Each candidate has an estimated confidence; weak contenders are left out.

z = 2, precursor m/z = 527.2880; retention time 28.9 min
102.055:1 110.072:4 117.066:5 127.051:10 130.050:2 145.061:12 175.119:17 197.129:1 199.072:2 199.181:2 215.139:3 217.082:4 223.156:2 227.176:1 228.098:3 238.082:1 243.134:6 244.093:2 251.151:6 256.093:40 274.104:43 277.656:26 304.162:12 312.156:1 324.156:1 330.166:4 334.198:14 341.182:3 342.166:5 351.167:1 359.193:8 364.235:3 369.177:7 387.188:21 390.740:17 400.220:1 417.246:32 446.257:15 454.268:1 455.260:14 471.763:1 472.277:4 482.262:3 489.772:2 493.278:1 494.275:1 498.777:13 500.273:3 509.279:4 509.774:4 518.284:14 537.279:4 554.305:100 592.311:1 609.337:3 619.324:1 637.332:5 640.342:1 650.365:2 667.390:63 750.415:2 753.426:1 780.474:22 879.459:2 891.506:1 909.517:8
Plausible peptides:
#1 GSELLHLER | 99%
Theoretical neutral mass: 1052.5615 Da | Mass error: -0.0 ppm | Neutral mass: 1052.561 Da
Peaks accounted for:
imm. E 102.055
imm. H 110.072
a2 117.066
b2-18 127.051
b2 145.061
y1 175.119
internal-SE-18 199.072
internal-LL-28 199.181
internal-EL-28 215.139
internal-SE 217.082
internal-LH-28 223.156
internal-LL 227.176
internal-EL 243.134
internal-LH 251.151
b3-18 256.093
b3 274.104
y4^2 277.656
y2 304.162
internal-SEL-18 312.156
internal-SEL 330.166
y5^2 334.198
a4 359.193
internal-LLH 364.235
b4-18 369.177
b4 387.188
y6^2 390.740
y3-17 400.220
y3 417.246
y7-18^2 446.257
y7^2 455.260
a5 472.277
b5-18 482.262
y8-18^2 489.772
internal-ELLH 493.278
y8^2 498.777
b5 500.273
precursor-18^2 518.284
y4-17 537.279
y4 554.305
a6 609.337
b6-18 619.324
b6 637.332
y5-17 650.365
y5 667.390
b7 750.415
y6 780.474
b8 879.459
y7-18 891.506
y7 909.517

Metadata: Sample conditions: run type: standard. Dissociation method: HCD. Material: synthetic peptides.